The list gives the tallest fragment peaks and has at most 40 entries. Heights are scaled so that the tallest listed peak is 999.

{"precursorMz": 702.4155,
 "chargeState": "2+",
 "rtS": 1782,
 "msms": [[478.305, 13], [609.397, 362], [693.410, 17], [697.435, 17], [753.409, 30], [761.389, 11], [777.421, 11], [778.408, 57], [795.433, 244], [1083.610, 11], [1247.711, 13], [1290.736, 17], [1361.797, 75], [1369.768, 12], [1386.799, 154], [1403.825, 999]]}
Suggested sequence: RPRRNDPPLAVL
Reliability: toss-up
Precursor neutral mass: 1402.816 Da
Matched peaks: 609.40 is y6, 1247.71 is y11, 795.43 is b6, 777.42 is b6-18, 778.41 is b6-17, 693.41 is parent-18(2+), 1403.83 is parent, 478.31 is internal PPLAV

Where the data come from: Sample from Homo sapiens. The sample: strain: C1R.B*07:02; material: B-lymphoblastoid cells; genotype: transfected with HLA-B*07:02; treatment: uninfected; extract: HLA class I peptides immunopurified with W6/32 antibody; fraction: pool 9. Note that the peptides were measured with no protease digestion. Instrument of acquisition: Q Exactive.